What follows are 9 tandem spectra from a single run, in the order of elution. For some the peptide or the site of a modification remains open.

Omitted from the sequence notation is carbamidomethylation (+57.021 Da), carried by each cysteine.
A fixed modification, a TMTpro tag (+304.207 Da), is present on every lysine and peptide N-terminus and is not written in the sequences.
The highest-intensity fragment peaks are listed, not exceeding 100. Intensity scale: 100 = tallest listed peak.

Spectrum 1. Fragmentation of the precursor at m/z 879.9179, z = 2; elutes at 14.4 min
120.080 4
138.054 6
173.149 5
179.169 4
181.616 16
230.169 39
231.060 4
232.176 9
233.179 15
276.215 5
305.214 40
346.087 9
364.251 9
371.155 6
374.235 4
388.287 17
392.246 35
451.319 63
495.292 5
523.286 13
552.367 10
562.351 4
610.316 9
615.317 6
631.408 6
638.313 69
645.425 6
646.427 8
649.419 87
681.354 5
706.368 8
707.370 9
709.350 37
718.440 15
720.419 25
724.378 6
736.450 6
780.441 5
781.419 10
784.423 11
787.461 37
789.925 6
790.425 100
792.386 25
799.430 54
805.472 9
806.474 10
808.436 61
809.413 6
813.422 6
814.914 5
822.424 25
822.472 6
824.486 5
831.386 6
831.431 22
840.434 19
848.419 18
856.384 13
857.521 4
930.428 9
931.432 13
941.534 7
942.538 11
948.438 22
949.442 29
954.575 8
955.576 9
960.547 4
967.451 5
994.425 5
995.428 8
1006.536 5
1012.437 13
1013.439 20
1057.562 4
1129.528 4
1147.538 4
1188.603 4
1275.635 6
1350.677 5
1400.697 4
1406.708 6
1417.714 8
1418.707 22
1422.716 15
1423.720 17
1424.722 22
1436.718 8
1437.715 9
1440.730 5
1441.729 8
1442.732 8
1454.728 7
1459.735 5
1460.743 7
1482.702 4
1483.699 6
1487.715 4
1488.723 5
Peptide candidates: {"SMDAM[Oxidation]SS[Phospho]PTK": 0.55, "SMDAM[Oxidation]S[Phospho]SPTK": 0.45}
Same sequence; the site is what is uncertain.
Source protein: Microtubule-actin cross-linking factor 1, isoforms 1/2/3/4/5 (MACF1, Q9UPN3)
Residues: 4490-4499
Organism: Homo sapiens
Matched peaks under the best match:
cleaved tag	305.214
a1	364.251
b1	392.246
y1	451.319
a2	495.292
b2	523.286
y2	552.367
a3	610.316
y3-H2O	631.408
b3	638.313
y3	649.419
a4	681.354
b4	709.350
y4-H3PO4	718.440
b5-CH4SO	792.386
y5-H3PO4	805.472
y5-H3PO4+i	806.474
b5	856.384
b7-H3PO4	1012.437

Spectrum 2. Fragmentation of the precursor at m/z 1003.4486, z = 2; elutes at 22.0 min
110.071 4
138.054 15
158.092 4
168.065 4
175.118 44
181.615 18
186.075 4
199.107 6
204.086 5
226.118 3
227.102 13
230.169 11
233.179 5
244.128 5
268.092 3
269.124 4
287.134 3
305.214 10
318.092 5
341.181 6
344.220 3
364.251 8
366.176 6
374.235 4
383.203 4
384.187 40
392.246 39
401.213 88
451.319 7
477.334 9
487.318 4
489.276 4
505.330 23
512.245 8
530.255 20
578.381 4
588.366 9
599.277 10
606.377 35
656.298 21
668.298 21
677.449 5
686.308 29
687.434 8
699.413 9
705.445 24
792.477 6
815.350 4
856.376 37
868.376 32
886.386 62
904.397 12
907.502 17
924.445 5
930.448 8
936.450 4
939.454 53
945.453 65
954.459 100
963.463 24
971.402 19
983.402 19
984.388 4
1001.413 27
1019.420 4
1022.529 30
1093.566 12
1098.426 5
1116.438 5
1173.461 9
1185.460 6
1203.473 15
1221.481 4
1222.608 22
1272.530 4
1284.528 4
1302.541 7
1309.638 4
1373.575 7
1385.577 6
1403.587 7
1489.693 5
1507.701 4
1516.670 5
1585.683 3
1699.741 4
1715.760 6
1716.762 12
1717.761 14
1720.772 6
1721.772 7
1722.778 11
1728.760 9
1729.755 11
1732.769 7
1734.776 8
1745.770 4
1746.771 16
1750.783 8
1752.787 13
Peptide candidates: {"SLTVSDDAESS[Phospho]EPER": 0.99}
PTMs: phosphorylation on S11
Source protein: Biorientation of chromosomes in cell division protein 1-like 1 (BOD1L1, Q8NFC6)
Residues: 2954-2968
Organism: Homo sapiens
Matched peaks:
y1-NH3	158.092
y1	175.118
internal-EP-CO	199.107
internal-EP	227.102
y2-NH3	287.134
cleaved tag	305.214
internal-SDD	318.092
a1	364.251
y3-H2O	383.203
y3-NH3	384.187
b1	392.246
y3	401.213
a2	477.334
b2-H2O	487.318
b2	505.330
y4-H2O	512.245
y4	530.255
a3	578.381
b3-H2O	588.366
y5-H3PO4	599.277
b3	606.377
a4	677.449
y6-H3PO4	686.308
b4-H2O	687.434
b4	705.445
b5	792.477
y7-H3PO4	815.350
y8-H3PO4	886.386
b6	907.502
precursor-H3PO4^2	954.459
y9-H3PO4	1001.413
b7	1022.529
b8	1093.566
y10-H3PO4	1116.438
y11-H3PO4	1203.473
b9	1222.608
y12-H3PO4	1302.541
b10	1309.638
y13-H3PO4	1403.587
b12-H3PO4	1507.701
y14-H3PO4	1516.670

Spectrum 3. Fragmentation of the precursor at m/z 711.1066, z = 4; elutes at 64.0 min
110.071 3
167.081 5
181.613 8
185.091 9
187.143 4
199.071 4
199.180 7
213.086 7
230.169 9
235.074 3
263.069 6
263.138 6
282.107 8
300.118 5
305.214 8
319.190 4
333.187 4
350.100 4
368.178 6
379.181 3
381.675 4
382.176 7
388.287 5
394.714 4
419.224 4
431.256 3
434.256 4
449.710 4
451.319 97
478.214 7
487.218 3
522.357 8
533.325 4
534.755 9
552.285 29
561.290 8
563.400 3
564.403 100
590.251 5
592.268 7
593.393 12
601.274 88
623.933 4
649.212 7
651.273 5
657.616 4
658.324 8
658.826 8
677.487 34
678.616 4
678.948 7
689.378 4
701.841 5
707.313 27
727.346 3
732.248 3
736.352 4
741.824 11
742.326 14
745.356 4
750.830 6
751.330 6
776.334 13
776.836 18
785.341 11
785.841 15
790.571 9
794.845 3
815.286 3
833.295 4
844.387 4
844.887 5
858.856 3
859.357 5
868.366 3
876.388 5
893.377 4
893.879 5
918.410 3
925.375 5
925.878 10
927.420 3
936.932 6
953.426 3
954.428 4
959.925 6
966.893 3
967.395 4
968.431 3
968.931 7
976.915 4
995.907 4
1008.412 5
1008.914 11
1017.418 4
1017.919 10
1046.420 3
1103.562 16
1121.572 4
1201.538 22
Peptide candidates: {"ERS[Phospho]ESLDPDSSM[Oxidation]DTTLILK": 0.90, "ERSES[Phospho]LDPDSSM[Oxidation]DTTLILK": 0.10}
Same sequence; the site is what is uncertain.
PTMs: phosphorylation on S3 and oxidation on M12
Source protein: Centrosomal protein of 170 kDa (CEP170, Q5SW79)
Residues: 877-895
Organism: Homo sapiens
Matched peaks under the best match:
internal-DP-CO	185.091
internal-DP	213.086
internal-SM[Oxidation]	235.074
internal-M[Oxidation]D	263.069
internal-PDS-H2O	282.107
internal-PDS	300.118
cleaved tag	305.214
internal-SM[Oxidation]D	350.100
b3^2	379.181
b4-H3PO4^2	394.714
b1	434.256
y1	451.319
b5-H2O^2	478.214
b5^2	487.218
b6-H2O^2	534.755
b7-H3PO4^2	552.285
y2	564.403
b7-H2O^2	592.268
b7^2	601.274
internal-PDSSM[Oxidation]D	649.212
b9-H3PO4^2	658.324
b9-H3PO4^2+i	658.826
y3	677.487
b10-H3PO4^2	701.841
b9^2	707.313
b10-H2O^2	741.824
b10-H2O^2+i	742.326
b11-H3PO4^2	745.356
b10^2	750.830
b10^2+i	751.330
b11-H2O^2	785.341
b11-H2O^2+i	785.841
y4	790.571
b12-H2O^2	858.856
b12-NH3^2	859.357
b13-H3PO4^2	876.388
b13^2	925.375
b13^2+i	925.878
b14-H2O^2	966.893
b14-NH3^2	967.395
b15-H2O^2	1017.418
b15-NH3^2	1017.919
b7-H3PO4	1103.562
b7	1201.538

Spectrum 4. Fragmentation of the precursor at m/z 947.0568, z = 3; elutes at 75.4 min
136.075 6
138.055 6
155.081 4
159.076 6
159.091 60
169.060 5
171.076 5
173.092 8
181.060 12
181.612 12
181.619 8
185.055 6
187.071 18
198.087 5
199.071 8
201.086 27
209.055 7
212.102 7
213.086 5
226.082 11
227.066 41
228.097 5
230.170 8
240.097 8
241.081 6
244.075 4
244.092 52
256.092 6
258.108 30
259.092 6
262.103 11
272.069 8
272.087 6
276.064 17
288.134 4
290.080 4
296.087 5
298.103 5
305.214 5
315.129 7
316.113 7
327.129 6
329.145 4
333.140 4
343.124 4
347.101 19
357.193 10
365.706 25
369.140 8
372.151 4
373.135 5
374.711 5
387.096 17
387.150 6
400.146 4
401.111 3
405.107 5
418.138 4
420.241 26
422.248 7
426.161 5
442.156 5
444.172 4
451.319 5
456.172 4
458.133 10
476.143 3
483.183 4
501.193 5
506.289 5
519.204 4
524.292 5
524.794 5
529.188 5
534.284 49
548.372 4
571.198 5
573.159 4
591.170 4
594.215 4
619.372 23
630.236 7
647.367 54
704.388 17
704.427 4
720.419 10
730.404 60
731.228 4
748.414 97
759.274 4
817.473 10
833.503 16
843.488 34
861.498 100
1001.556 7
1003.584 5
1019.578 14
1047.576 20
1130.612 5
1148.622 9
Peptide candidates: {"DNLTLWTSDS[Phospho]AGEECDAAEGAEN": 0.50, "DNLTLWTS[Phospho]DSAGEECDAAEGAEN": 0.35}
Same sequence; the site is what is uncertain.
Source protein: 14-3-3 protein theta (YWHAQ, P27348)
Residues: 223-245
Organism: Homo sapiens
Matched peaks under the best match:
internal-GE-CO	159.076
immonium W	159.091
internal-GE-H2O	169.060
internal-AE-CO	173.092
internal-GE	187.071
internal-AE	201.086
internal-AGE-H2O	240.097
internal-EE-H2O	241.081
y2-H2O	244.092
internal-AGE	258.108
internal-EE	259.092
y2	262.103
internal-EC-H2O	272.069
internal-CD	276.064
internal-WT	288.134
internal-EC	290.080
cleaved tag	305.214
y3-H2O	315.129
y3-NH3	316.113
internal-AAEG	329.145
y3	333.140
internal-CDA	347.101
y4-H2O	372.151
y4-NH3	373.135
internal-ECD-H2O	387.096
internal-AGEE	387.150
internal-ECD	405.107
internal-CDAA	418.138
b1	420.241
internal-GEEC	476.143
y5-H2O	501.193
a2	506.289
y5	519.204
b2	534.284
a3	619.372
b3	647.367
a4	720.419
b4-H2O	730.404
b4	748.414
y8-NH3	759.274
a5	833.503
b5-H2O	843.488
b5	861.498
a6	1019.578
b6	1047.576
b7-H2O	1130.612
b7	1148.622

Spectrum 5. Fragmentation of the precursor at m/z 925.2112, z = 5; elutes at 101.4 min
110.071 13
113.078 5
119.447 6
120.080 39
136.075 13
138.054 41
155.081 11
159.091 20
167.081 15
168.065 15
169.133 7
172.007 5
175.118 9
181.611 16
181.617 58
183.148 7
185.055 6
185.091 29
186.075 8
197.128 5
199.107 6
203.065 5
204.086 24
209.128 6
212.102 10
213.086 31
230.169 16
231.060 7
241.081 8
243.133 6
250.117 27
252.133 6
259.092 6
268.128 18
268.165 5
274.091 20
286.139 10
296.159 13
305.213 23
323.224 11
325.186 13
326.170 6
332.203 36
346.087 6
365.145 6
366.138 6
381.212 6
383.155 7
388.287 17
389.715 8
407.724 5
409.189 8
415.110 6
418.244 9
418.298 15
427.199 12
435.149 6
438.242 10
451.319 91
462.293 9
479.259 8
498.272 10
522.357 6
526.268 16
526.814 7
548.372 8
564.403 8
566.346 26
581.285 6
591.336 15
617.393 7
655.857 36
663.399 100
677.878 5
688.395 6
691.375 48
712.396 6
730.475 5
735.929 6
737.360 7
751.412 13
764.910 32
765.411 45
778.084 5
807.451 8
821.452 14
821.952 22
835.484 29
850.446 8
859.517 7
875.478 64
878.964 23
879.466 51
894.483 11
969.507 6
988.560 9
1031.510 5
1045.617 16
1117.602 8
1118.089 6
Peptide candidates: {"AKDEEEAFLDWSDDDDDDDDGFDPS[Phospho]TLPDPDK": 0.40, "AKDEEEAFLDWS[Phospho]DDDDDDDDGFDPSTLPDPDK": 0.30, "AKDEEEAFLDWSDDDDDDDDGFDPST[Phospho]LPDPDK": 0.15}
Same sequence; the site is what is uncertain.
Source protein: Probable ATP-dependent RNA helicase DDX10 (DDX10, Q13206)
Residues: 769-800
Organism: Homo sapiens
Matched peaks under the best match:
immonium F	120.080
immonium W	159.091
cleaved tag	305.213
internal-LPD	326.170
y3^2	332.203
internal-DDD	346.087
y4^2	389.715
internal-DDGF	435.149
y5^2	438.242
y1	451.319
b3^2	462.293
b4^2	526.814
y2	566.346
b5^2	591.336
b6^2	655.857
y3	663.399
b7^2	691.375
b8^2	764.910
b8^2+i	765.411
b9^2	821.452
b9^2+i	821.952
y5	875.478
b10^2	878.964
y6	988.560

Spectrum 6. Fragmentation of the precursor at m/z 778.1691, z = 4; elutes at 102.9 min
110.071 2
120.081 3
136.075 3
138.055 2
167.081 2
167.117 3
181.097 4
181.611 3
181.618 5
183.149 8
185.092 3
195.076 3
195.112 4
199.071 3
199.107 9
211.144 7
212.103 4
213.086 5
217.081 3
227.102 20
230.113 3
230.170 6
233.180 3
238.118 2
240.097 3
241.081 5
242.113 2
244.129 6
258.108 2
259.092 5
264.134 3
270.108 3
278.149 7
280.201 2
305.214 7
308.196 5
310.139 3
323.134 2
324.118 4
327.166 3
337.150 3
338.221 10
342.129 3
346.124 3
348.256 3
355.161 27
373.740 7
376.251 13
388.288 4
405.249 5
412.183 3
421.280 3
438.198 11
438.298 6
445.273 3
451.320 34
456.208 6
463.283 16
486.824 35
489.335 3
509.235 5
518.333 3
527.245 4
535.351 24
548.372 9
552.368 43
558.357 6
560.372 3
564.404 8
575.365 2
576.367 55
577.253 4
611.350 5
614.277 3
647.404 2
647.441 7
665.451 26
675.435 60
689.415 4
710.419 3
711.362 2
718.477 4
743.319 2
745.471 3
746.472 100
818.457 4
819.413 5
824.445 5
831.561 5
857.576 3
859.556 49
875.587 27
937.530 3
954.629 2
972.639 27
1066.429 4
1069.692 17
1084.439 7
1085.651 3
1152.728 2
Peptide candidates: {"ASLVALPEQTASEEET[Phospho]PPPLLTK": 0.60, "ASLVALPEQTAS[Phospho]EEETPPPLLTK": 0.20, "ASLVALPEQT[Phospho]ASEEETPPPLLTK": 0.15}
Same sequence; the site is what is uncertain.
Source protein: Apoptotic chromatin condensation inducer in the nucleus (ACIN1, Q9UKV3)
Residues: 399-421
Organism: Homo sapiens
Matched peaks under the best match:
internal-PP-CO	167.117
internal-LP-CO	183.149
internal-PP	195.112
internal-SE-H2O	199.071
internal-PE-CO	199.107
internal-LP	211.144
internal-QT-H2O	212.103
internal-SE	217.081
internal-PE	227.102
internal-QT	230.113
internal-EQ-H2O	240.097
internal-EE-H2O	241.081
internal-EQ	258.108
internal-EE	259.092
cleaved tag	305.214
internal-PPL	308.196
internal-PEQ-H2O	337.150
internal-SEE	346.124
a1	348.256
internal-PEQ	355.161
b1	376.251
internal-PPPL	405.249
internal-PPLL	421.280
y5^2	438.298
b2-H2O	445.273
y1	451.320
internal-PEQT	456.208
b2	463.283
y6^2	486.824
internal-PPPLL	518.333
internal-PEQTA	527.245
y7^2	535.351
a3	548.372
y2	552.368
b3-H2O	558.357
b3	576.367
internal-PEQTAS	614.277
y3-H2O	647.441
y3	665.451
b4	675.435
a5	718.477
b5	746.472
y11^2	819.413
a6	831.561
y5-H2O	857.576
b6	859.556
y5	875.587
y6-H2O	954.629
y6	972.639
y7	1069.692
b8	1085.651
y8-H3PO4	1152.728

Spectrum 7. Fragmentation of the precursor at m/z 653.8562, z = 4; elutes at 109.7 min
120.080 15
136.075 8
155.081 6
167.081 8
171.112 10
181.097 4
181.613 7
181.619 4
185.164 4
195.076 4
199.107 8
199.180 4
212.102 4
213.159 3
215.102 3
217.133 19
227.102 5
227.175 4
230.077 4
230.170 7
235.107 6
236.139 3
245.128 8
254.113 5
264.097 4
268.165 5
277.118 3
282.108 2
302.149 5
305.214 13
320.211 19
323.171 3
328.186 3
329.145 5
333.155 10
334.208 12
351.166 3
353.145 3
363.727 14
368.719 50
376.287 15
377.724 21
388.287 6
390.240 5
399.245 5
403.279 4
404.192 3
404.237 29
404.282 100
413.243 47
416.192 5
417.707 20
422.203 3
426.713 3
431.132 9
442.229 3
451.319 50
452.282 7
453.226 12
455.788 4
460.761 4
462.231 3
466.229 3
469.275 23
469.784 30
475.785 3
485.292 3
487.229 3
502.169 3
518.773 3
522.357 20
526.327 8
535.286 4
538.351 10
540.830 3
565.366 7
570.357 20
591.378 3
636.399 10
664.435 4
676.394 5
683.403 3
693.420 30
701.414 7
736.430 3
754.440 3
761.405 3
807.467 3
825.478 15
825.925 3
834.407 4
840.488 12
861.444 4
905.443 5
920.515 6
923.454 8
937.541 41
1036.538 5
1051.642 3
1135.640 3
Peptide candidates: {"VPS[Phospho]PSALLVDNPTPFGNAK": 0.99}
PTMs: phosphorylation on S3
Source protein: SH3 domain-binding protein 4 (SH3BP4, Q9P0V3)
Residues: 40-58
Organism: Homo sapiens
Matched peaks:
immonium F	120.080
internal-PT-CO	171.112
internal-PT-H2O	181.097
internal-LV-CO	185.164
internal-PT	199.107
internal-LL-CO	199.180
internal-NP	212.102
internal-LV	213.159
internal-VD	215.102
internal-PF-CO	217.133
internal-LL	227.175
internal-DN	230.077
internal-PF	245.128
internal-PFG	302.149
cleaved tag	305.214
internal-LVD	328.186
internal-VDN	329.145
a1	376.287
b1	404.282
internal-PFGN	416.192
internal-LVDN	442.229
y1	451.319
y6-NH3^2	460.761
y6^2	469.275
internal-PFGNA	487.229
y2	522.357
b3-H3PO4	570.357
y3	636.399
y4-NH3	676.394
y4	693.420
b5-H3PO4	754.440
b6-H3PO4	825.478
b5-H2O	834.407
y5	840.488
b6-H2O	905.443
y6-NH3	920.515
b6	923.454
y6	937.541
b7	1036.538
b8-H3PO4	1051.642
y8	1135.640

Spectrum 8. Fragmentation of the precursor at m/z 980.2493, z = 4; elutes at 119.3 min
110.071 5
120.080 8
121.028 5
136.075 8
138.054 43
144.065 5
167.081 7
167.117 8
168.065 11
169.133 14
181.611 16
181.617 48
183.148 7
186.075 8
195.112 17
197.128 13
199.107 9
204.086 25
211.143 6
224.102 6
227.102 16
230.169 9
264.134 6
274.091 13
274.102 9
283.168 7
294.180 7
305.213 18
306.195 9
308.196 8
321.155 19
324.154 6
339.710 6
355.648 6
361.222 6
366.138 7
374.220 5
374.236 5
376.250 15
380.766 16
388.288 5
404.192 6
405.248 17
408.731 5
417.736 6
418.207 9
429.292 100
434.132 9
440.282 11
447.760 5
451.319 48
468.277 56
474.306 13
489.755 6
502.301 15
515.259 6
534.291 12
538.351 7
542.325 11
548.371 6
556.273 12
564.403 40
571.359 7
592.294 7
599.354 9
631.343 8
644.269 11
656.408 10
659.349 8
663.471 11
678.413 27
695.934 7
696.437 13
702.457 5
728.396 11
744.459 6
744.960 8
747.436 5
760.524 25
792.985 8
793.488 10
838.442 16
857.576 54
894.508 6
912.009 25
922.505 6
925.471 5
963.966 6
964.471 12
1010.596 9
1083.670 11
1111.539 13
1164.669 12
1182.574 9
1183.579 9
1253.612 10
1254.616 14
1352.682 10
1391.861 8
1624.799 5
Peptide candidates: {"YPLCSADAAVSTT[Phospho]PPGS[Phospho]PPPPPPLPEPPVLK": 0.35, "YPLCSADAAVS[Phospho]TT[Phospho]PPGSPPPPPPLPEPPVLK": 0.25, "YPLCSADAAVS[Phospho]TTPPGS[Phospho]PPPPPPLPEPPVLK": 0.15, "YPLCSADAAVST[Phospho]T[Phospho]PPGSPPPPPPLPEPPVLK": 0.15}
Same sequence; the site is what is uncertain.
Source protein: Death-inducer obliterator 1 (DIDO1, Q9BTC0)
Residues: 1244-1274
Organism: Homo sapiens
Matched peaks under the best match:
immonium Y	136.075
internal-SAD	274.102
internal-PPV	294.180
cleaved tag	305.213
internal-PPL	308.196
internal-PEP	324.154
y4^2	380.766
internal-PPPL	405.248
y5^2	429.292
internal-CSAD	434.132
a1	440.282
y1	451.319
b1	468.277
internal-PPPPL	502.301
internal-PPLPE	534.291
y2	564.403
internal-PPPPPL	599.354
internal-PPPLPE	631.343
internal-PLCSAD	644.269
y3	663.471
b3	678.413
y10^2	695.934
y11^2	744.459
y11^2+i	744.960
y4	760.524
y12^2	792.985
y12^2+i	793.488
b4	838.442
y5	857.576
b5	925.471
y7	1083.670
b7	1111.539
b8	1182.574
b8+i	1183.579
b9	1253.612
b9+i	1254.616
b10	1352.682

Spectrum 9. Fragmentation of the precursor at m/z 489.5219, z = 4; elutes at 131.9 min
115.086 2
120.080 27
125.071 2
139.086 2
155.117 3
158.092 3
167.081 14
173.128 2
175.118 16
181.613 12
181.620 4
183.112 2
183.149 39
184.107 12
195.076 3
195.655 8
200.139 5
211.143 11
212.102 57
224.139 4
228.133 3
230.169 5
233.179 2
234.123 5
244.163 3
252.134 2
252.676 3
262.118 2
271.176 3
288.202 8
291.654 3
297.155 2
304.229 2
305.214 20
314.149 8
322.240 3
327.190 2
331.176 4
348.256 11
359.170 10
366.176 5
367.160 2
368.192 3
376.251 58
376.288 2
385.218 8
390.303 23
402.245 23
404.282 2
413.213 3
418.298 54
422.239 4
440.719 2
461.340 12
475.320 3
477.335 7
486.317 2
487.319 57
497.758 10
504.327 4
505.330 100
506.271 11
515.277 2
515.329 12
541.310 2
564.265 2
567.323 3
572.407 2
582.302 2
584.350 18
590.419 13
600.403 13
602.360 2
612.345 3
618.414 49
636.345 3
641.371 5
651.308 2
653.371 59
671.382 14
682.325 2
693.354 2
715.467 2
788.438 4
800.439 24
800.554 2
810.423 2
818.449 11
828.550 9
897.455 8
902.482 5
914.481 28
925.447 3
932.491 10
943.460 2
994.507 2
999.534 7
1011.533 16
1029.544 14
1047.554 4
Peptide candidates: {"ISLPLPNFSS[Phospho]LNLR": 0.85, "ISLPLPNFS[Phospho]SLNLR": 0.10}
Same sequence; the site is what is uncertain.
PTMs: phosphorylation on S10
Source protein: Vimentin (VIM, P08670)
Residues: 411-424
Organism: Homo sapiens
Matched peaks under the best match:
immonium F	120.080
y1-NH3	158.092
y1	175.118
internal-LP-CO	183.149
internal-PN-CO	184.107
internal-LN-CO	200.139
internal-LP	211.143
internal-PN	212.102
internal-LN	228.133
internal-NF-CO	234.123
internal-NF	262.118
y2-NH3	271.176
y2	288.202
cleaved tag	305.214
internal-PNF	359.170
y3-NH3	385.218
a1	390.303
y3	402.245
b1	418.298
internal-PLPN	422.239
a2	477.335
b2-H2O	487.319
b2	505.330
y9-H3PO4^2	515.277
y4	515.329
y9^2	564.265
y5-H3PO4	584.350
a3	590.419
b3-H2O	600.403
b3	618.414
y6-H3PO4	671.382
y5	682.325
b4	715.467
a5	800.554
y7-H3PO4	818.449
b5	828.550
y8-H3PO4	932.491
y9-H3PO4	1029.544

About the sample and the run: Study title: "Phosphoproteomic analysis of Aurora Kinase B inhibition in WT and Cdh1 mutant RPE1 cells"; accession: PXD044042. Organism of origin: Homo sapiens. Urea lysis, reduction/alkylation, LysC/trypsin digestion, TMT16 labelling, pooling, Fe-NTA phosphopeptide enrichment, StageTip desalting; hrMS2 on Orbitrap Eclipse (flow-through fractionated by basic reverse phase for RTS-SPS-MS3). Sample details: strain: RPE1; material: cells; tmt mix: wild type and Cdh1 mutant, barasertib and untreated. Peptides were produced with trypsin as the protease. Acquired on Orbitrap Eclipse with HCD.